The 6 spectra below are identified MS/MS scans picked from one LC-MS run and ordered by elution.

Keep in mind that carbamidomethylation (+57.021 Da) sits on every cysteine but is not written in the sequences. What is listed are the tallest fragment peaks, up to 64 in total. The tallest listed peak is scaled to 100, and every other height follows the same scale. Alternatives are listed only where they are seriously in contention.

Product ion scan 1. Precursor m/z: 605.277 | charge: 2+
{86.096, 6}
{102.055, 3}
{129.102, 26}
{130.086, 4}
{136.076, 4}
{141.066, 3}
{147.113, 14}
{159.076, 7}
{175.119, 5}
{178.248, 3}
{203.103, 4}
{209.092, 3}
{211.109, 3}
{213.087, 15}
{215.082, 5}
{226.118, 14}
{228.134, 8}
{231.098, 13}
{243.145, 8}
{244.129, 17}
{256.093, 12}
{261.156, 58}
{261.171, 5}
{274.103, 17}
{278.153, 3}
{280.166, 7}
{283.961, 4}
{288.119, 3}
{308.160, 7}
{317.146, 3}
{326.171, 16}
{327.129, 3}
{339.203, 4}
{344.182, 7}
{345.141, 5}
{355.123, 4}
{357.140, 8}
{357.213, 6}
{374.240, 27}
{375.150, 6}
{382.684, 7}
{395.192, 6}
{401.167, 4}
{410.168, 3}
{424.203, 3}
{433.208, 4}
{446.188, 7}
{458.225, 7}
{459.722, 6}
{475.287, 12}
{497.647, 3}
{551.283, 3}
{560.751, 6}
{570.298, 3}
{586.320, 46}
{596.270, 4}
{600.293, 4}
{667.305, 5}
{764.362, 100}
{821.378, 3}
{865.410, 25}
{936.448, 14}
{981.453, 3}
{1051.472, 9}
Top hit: ASDATPTM(diox)VER
Confidence: probable, 85%
Next best: something unlisted [unlikely, 15%]
Assignments:
{86.096, 6} ?
{102.055, 3} imm(E)
{129.102, 26} ?
{130.086, 4} ?
{136.076, 4} ?
{141.066, 3} b(2)-H2O
{147.113, 14} ?
{159.076, 7} b(2)
{175.119, 5} y(1)
{178.248, 3} ?
{203.103, 4} ?
{209.092, 3} ?
{211.109, 3} ?
{213.087, 15} ?
{215.082, 5} ?
{226.118, 14} ?
{228.134, 8} ?
{231.098, 13} ?
{243.145, 8} ?
{244.129, 17} ?
{256.093, 12} b(3)-H2O
{261.156, 58} ?
{261.171, 5} ?
{274.103, 17} b(3)
{278.153, 3} ?
{280.166, 7} ?
{283.961, 4} ?
{288.119, 3} int. DAT
{308.160, 7} ?
{317.146, 3} a(4)
{326.171, 16} ?
{327.129, 3} b(4)-H2O
{339.203, 4} ?
{344.182, 7} ?
{345.141, 5} b(4)
{355.123, 4} ?
{357.140, 8} ?
{357.213, 6} ?
{374.240, 27} ?
{375.150, 6} int. SDAT
{382.684, 7} y(6)^2+
{395.192, 6} ?
{401.167, 4} ?
{410.168, 3} ?
{424.203, 3} y(7)-H2O^2+
{433.208, 4} y(7)^2+
{446.188, 7} b(5)
{458.225, 7} ?
{459.722, 6} y(8)-H2O^2+
{475.287, 12} ?
{497.647, 3} ?
{551.283, 3} ?
{560.751, 6} y(10)-H2O^2+
{570.298, 3} ?
{586.320, 46} ?
{596.270, 4} p-H2O^2+
{600.293, 4} ?
{667.305, 5} y(5)
{764.362, 100} y(6)
{821.378, 3} ?
{865.410, 25} y(7)
{936.448, 14} y(8)
{981.453, 3} ?
{1051.472, 9} y(9)

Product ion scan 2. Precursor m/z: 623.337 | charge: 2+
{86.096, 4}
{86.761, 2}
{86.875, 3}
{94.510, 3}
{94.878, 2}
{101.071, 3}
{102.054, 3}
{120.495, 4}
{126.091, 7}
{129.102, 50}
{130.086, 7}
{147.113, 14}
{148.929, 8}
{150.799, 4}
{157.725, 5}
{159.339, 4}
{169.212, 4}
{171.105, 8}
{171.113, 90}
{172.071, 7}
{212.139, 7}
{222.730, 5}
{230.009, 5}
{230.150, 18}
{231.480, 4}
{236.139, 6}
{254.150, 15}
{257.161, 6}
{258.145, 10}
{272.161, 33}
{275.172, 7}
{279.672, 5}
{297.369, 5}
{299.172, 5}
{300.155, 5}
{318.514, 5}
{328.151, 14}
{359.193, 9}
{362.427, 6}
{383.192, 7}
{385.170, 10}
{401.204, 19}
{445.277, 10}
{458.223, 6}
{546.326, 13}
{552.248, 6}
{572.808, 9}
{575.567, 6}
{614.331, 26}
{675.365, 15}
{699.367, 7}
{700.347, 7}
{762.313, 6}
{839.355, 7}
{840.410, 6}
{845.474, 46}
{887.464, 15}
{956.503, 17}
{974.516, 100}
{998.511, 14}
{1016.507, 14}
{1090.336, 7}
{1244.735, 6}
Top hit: (ac)-TKEGLETGLQK
Confidence: probable, 90%
Assignments:
{86.096, 4} imm(L/I)
{86.761, 2} ?
{86.875, 3} ?
{94.510, 3} ?
{94.878, 2} ?
{101.071, 3} imm(Q)
{102.054, 3} imm(E)
{120.495, 4} ?
{126.091, 7} ?
{129.102, 50} y(1)-H2O
{130.086, 7} y(1)-NH3
{147.113, 14} y(1)
{148.929, 8} ?
{150.799, 4} ?
{157.725, 5} ?
{159.339, 4} ?
{169.212, 4} ?
{171.105, 8} ?
{171.113, 90} int. GL
{172.071, 7} ?
{212.139, 7} ?
{222.730, 5} ?
{230.009, 5} ?
{230.150, 18} ?
{231.480, 4} ?
{236.139, 6} ?
{254.150, 15} b(2)-H2O
{257.161, 6} y(2)-H2O
{258.145, 10} y(2)-NH3
{272.161, 33} b(2)
{275.172, 7} y(2)
{279.672, 5} ?
{297.369, 5} ?
{299.172, 5} int. GLQ
{300.155, 5} int. EGL
{318.514, 5} ?
{328.151, 14} ?
{359.193, 9} ?
{362.427, 6} ?
{383.192, 7} b(3)-H2O
{385.170, 10} ?
{401.204, 19} b(3)
{445.277, 10} y(4)
{458.223, 6} b(4)
{546.326, 13} y(5)
{552.248, 6} ?
{572.808, 9} ?
{575.567, 6} ?
{614.331, 26} p-H2O^2+
{675.365, 15} y(6)
{699.367, 7} ?
{700.347, 7} b(6)
{762.313, 6} ?
{839.355, 7} ?
{840.410, 6} b(8)-H2O
{845.474, 46} y(8)
{887.464, 15} ?
{956.503, 17} y(9)-H2O
{974.516, 100} y(9)
{998.511, 14} ?
{1016.507, 14} ?
{1090.336, 7} ?
{1244.735, 6} ?

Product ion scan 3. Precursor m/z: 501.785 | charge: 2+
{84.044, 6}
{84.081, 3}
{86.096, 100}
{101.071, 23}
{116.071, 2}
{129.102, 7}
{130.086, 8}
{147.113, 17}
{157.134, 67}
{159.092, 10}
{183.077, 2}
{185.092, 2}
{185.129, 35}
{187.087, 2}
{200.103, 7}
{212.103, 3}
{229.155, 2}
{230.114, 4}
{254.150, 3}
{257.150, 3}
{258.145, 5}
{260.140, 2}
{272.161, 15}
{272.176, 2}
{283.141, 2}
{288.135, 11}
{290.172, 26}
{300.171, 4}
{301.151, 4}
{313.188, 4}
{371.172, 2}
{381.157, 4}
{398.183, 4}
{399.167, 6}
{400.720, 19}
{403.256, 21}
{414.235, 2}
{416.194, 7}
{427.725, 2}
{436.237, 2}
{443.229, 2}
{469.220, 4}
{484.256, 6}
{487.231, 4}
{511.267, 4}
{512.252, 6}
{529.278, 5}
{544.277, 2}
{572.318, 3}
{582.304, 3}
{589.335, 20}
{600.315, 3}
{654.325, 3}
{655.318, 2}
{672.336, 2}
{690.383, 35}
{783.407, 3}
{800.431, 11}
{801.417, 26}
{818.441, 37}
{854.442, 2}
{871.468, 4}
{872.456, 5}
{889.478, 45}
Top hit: LAQTWIE(me)K
Confidence: probable, 90%
Assignments:
{84.044, 6} imm(Q-NH3)
{84.081, 3} imm(K-NH3)
{86.096, 100} imm(L/I)
{101.071, 23} imm(Q)
{116.071, 2} ?
{129.102, 7} y(1)-H2O
{130.086, 8} y(1)-NH3
{147.113, 17} y(1)
{157.134, 67} a(2)
{159.092, 10} imm(W)
{183.077, 2} ?
{185.092, 2} ?
{185.129, 35} b(2)
{187.087, 2} ?
{200.103, 7} int. AQ
{212.103, 3} int. QT-H2O
{229.155, 2} int. IE(me)-CO
{230.114, 4} int. QT
{254.150, 3} ?
{257.150, 3} int. IE(me)
{258.145, 5} ?
{260.140, 2} int. TW-CO
{272.161, 15} y(2)-H2O
{272.176, 2} int. WI-CO
{283.141, 2} int. AQT-H2O
{288.135, 11} int. TW
{290.172, 26} y(2)
{300.171, 4} int. WI
{301.151, 4} int. AQT
{313.188, 4} b(3)
{371.172, 2} ?
{381.157, 4} ?
{398.183, 4} int. QTW-H2O
{399.167, 6} ?
{400.720, 19} y(6)-H2O^2+
{403.256, 21} y(3)
{414.235, 2} b(4)
{416.194, 7} int. QTW
{427.725, 2} ?
{436.237, 2} y(7)-H2O^2+
{443.229, 2} int. WIE(me)
{469.220, 4} ?
{484.256, 6} ?
{487.231, 4} int. AQTW
{511.267, 4} ?
{512.252, 6} ?
{529.278, 5} int. QTWI
{544.277, 2} int. TWIE(me)
{572.318, 3} a(5)
{582.304, 3} b(5)-H2O
{589.335, 20} y(4)
{600.315, 3} b(5)
{654.325, 3} ?
{655.318, 2} ?
{672.336, 2} ?
{690.383, 35} y(5)
{783.407, 3} ?
{800.431, 11} y(6)-H2O
{801.417, 26} y(6)-NH3
{818.441, 37} y(6)
{854.442, 2} ?
{871.468, 4} y(7)-H2O
{872.456, 5} y(7)-NH3
{889.478, 45} y(7)

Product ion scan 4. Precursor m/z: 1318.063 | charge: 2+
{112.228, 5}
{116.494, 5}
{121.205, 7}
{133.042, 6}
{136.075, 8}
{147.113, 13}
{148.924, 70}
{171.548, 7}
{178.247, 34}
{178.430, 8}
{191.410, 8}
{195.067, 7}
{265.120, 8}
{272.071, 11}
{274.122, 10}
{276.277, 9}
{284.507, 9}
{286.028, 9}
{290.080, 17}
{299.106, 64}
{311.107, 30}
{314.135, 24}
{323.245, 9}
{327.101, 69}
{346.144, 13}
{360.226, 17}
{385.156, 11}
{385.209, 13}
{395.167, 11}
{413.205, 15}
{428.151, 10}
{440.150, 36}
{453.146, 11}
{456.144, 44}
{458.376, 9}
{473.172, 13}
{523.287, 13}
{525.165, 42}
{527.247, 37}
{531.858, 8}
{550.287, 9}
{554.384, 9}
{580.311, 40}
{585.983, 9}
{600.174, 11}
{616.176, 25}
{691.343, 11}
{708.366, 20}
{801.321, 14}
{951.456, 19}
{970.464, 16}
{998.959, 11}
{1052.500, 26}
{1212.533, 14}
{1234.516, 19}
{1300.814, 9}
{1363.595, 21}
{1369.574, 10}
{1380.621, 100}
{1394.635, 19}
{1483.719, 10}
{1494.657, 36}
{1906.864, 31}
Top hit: M(diox)YECLPTDVNPACTNEQGYNVK
Confidence: probable, 85%
Next best: something unlisted [unlikely, 15%]
Assignments:
{112.228, 5} ?
{116.494, 5} ?
{121.205, 7} ?
{133.042, 6} imm(C(cam))
{136.075, 8} imm(Y)
{147.113, 13} y(1)
{148.924, 70} ?
{171.548, 7} ?
{178.247, 34} ?
{178.430, 8} ?
{191.410, 8} ?
{195.067, 7} ?
{265.120, 8} ?
{272.071, 11} int. EC-H2O
{274.122, 10} int. CL
{276.277, 9} ?
{284.507, 9} ?
{286.028, 9} ?
{290.080, 17} int. EC
{299.106, 64} a(2)
{311.107, 30} ?
{314.135, 24} int. PTD
{323.245, 9} ?
{327.101, 69} b(2)
{346.144, 13} ?
{360.226, 17} y(3)
{385.156, 11} ?
{385.209, 13} ?
{395.167, 11} ?
{413.205, 15} int. PTDV
{428.151, 10} a(3)
{440.150, 36} ?
{453.146, 11} int. YEC
{456.144, 44} b(3)
{458.376, 9} ?
{473.172, 13} ?
{523.287, 13} y(4)
{525.165, 42} ?
{527.247, 37} int. PTDVN
{531.858, 8} ?
{550.287, 9} ?
{554.384, 9} ?
{580.311, 40} y(5)
{585.983, 9} ?
{600.174, 11} ?
{616.176, 25} b(4)
{691.343, 11} y(6)-NH3
{708.366, 20} y(6)
{801.321, 14} ?
{951.456, 19} y(8)
{970.464, 16} ?
{998.959, 11} ?
{1052.500, 26} y(9)
{1212.533, 14} y(10)
{1234.516, 19} ?
{1300.814, 9} ?
{1363.595, 21} y(12)-NH3
{1369.574, 10} ?
{1380.621, 100} y(12)
{1394.635, 19} ?
{1483.719, 10} ?
{1494.657, 36} y(13)
{1906.864, 31} y(17)

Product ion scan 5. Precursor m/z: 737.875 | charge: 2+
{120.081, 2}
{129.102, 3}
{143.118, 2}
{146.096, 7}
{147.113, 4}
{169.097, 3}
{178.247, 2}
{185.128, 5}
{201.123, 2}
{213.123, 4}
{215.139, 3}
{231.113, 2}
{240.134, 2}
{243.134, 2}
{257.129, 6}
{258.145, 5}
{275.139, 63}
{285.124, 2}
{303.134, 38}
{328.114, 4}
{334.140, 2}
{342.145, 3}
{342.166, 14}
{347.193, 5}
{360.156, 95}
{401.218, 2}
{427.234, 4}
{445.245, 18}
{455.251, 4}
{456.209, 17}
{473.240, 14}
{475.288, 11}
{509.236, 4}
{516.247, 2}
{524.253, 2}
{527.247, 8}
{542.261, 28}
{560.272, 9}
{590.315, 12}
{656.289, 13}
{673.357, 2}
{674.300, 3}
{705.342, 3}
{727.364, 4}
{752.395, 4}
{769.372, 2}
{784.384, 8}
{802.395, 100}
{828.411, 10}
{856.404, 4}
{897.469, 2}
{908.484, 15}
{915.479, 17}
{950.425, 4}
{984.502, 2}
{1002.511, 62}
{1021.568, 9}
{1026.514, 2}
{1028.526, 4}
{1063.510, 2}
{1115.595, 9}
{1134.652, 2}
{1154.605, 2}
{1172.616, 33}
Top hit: (+26)-EFGISIPDDKAEK
Confidence: probable, 90%
Assignments:
{120.081, 2} imm(F)
{129.102, 3} y(1)-H2O
{143.118, 2} ?
{146.096, 7} ?
{147.113, 4} y(1)
{169.097, 3} ?
{178.247, 2} ?
{185.128, 5} ?
{201.123, 2} int. IS
{213.123, 4} ?
{215.139, 3} ?
{231.113, 2} ?
{240.134, 2} ?
{243.134, 2} ?
{257.129, 6} ?
{258.145, 5} y(2)-H2O
{275.139, 63} a(2)
{285.124, 2} b(2)-H2O
{303.134, 38} b(2)
{328.114, 4} int. PDD
{334.140, 2} ?
{342.145, 3} b(3)-H2O
{342.166, 14} ?
{347.193, 5} y(3)
{360.156, 95} b(3)
{401.218, 2} ?
{427.234, 4} ?
{445.245, 18} a(4)
{455.251, 4} ?
{456.209, 17} int. PDDK
{473.240, 14} b(4)
{475.288, 11} y(4)
{509.236, 4} ?
{516.247, 2} ?
{524.253, 2} ?
{527.247, 8} int. PDDKA
{542.261, 28} b(5)-H2O
{560.272, 9} b(5)
{590.315, 12} y(5)
{656.289, 13} int. PDDKAE
{673.357, 2} b(6)
{674.300, 3} ?
{705.342, 3} y(6)
{727.364, 4} ?
{752.395, 4} b(7)-H2O
{769.372, 2} ?
{784.384, 8} y(7)-H2O
{802.395, 100} y(7)
{828.411, 10} ?
{856.404, 4} ?
{897.469, 2} y(8)-H2O
{908.484, 15} ?
{915.479, 17} y(8)
{950.425, 4} ?
{984.502, 2} y(9)-H2O
{1002.511, 62} y(9)
{1021.568, 9} ?
{1026.514, 2} ?
{1028.526, 4} ?
{1063.510, 2} ?
{1115.595, 9} y(10)
{1134.652, 2} ?
{1154.605, 2} y(11)-H2O
{1172.616, 33} y(11)

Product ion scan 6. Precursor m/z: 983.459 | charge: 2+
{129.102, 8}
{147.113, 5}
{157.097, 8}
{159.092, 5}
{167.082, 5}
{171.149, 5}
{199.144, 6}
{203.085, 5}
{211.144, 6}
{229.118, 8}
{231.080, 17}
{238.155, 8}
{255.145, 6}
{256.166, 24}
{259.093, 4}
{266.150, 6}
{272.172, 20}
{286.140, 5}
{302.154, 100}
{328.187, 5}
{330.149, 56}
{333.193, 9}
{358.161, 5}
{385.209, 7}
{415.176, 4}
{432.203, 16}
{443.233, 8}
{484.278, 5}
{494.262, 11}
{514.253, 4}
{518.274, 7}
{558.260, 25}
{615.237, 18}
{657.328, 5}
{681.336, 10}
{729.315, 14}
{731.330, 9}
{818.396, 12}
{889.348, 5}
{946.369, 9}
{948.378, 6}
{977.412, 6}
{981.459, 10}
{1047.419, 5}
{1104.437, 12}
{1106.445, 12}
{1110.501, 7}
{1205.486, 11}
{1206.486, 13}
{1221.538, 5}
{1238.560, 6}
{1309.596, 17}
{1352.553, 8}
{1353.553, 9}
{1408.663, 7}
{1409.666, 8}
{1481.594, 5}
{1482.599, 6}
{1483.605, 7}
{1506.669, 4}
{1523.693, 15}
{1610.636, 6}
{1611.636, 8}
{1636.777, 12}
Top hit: (ac)-MGVLDVAQEYHYNAWK
Confidence: probable, 85%
Next best: something unlisted [unlikely, 15%]
Assignments:
{129.102, 8} y(1)-H2O
{147.113, 5} y(1)
{157.097, 8} int. GV
{159.092, 5} imm(W)
{167.082, 5} ?
{171.149, 5} ?
{199.144, 6} ?
{203.085, 5} a(2)
{211.144, 6} ?
{229.118, 8} int. LD
{231.080, 17} b(2)
{238.155, 8} ?
{255.145, 6} ?
{256.166, 24} ?
{259.093, 4} ?
{266.150, 6} ?
{272.172, 20} ?
{286.140, 5} int. DVA
{302.154, 100} a(3)
{328.187, 5} int. VLD
{330.149, 56} b(3)
{333.193, 9} y(2)
{358.161, 5} ?
{385.209, 7} int. GVLD
{415.176, 4} int. HYN
{432.203, 16} ?
{443.233, 8} b(4)
{484.278, 5} ?
{494.262, 11} ?
{514.253, 4} ?
{518.274, 7} y(4)
{558.260, 25} b(5)
{615.237, 18} ?
{657.328, 5} b(6)
{681.336, 10} y(5)
{729.315, 14} ?
{731.330, 9} ?
{818.396, 12} y(6)
{889.348, 5} ?
{946.369, 9} ?
{948.378, 6} ?
{977.412, 6} ?
{981.459, 10} y(7)
{1047.419, 5} ?
{1104.437, 12} ?
{1106.445, 12} ?
{1110.501, 7} y(8)
{1205.486, 11} ?
{1206.486, 13} ?
{1221.538, 5} y(9)-NH3
{1238.560, 6} y(9)
{1309.596, 17} y(10)
{1352.553, 8} ?
{1353.553, 9} ?
{1408.663, 7} y(11)
{1409.666, 8} y(11) iso1
{1481.594, 5} ?
{1482.599, 6} ?
{1483.605, 7} ?
{1506.669, 4} y(12)-NH3
{1523.693, 15} y(12)
{1610.636, 6} ?
{1611.636, 8} ?
{1636.777, 12} y(13)

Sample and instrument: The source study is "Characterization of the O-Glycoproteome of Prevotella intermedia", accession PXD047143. Material from Prevotella intermedia ATCC 25611 = DSM 20706 was analysed. Prevotella intermedia was fractionated into membrane, soluble, detergent-extracted inner membrane and outer membrane vesicle samples to characterise its O-glycoproteome. Some membrane and vesicle samples were partially deglycosylated with trifluoromethanesulfonic acid. Proteins were separated by SDS-PAGE into 12 gel segments, digested and analysed by LC-MS/MS. Cells lysed and fractionated; SDS-PAGE into 12 gel segments, in-gel trypsin digestion; Dionex UHPLC with Orbitrap Fusion Lumos, FAIMS, HCD/CID/ETD/EThcD. Recorded for this sample: strain: ATCC 25611. Protease for the digest: trypsin. Tandem mass spectra were obtained on Orbitrap Fusion Lumos.